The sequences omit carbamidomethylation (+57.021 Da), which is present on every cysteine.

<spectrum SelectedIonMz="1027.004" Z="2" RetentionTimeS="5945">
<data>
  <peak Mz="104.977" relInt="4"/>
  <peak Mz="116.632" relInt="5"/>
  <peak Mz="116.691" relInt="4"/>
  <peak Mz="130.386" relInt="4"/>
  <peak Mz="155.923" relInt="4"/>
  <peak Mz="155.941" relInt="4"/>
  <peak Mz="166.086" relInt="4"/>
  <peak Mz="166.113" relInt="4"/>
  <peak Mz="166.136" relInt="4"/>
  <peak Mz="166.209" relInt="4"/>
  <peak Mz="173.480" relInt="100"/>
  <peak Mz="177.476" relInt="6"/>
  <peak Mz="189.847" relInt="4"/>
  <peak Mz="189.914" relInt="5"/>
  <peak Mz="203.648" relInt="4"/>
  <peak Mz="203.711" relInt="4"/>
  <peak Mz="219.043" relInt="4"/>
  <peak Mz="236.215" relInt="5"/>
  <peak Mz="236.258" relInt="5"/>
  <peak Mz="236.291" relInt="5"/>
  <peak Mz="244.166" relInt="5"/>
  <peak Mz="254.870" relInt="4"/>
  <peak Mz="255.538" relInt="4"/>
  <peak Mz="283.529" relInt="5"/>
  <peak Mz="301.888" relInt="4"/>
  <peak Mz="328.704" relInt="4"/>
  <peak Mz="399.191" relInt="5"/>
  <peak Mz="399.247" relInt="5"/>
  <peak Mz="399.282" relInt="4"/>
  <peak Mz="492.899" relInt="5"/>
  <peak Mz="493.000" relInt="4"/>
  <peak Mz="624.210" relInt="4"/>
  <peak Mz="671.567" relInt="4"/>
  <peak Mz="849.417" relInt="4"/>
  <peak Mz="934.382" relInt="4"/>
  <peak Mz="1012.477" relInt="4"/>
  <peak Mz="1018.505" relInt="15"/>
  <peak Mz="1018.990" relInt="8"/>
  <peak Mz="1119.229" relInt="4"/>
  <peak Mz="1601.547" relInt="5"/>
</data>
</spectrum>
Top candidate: QGVEASRLDTFGFGESQPK
Estimated probability: 0.60
Alternative assignments: none of these 0.40
Ions assigned: y2 +PK (244.166), y8 (849.417), parent-NH3^2 (1018.505)

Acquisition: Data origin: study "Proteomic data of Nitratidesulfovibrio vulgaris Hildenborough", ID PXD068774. The origin of the sample is Nitratidesulfovibrio vulgaris str. Hildenborough. The sample: strain: Hildenborough DSM 644; material: whole cell pellet; treatment: no sulfamethoxazole; dose: 0 µM; medium: hydrogen, acetate, sulfate; time: day 31, late stationary phase; extract: tryptic digest of crude extract. Enzyme: trypsin. Spectra were acquired by HCD fragmentation; the instrument was Orbitrap Fusion.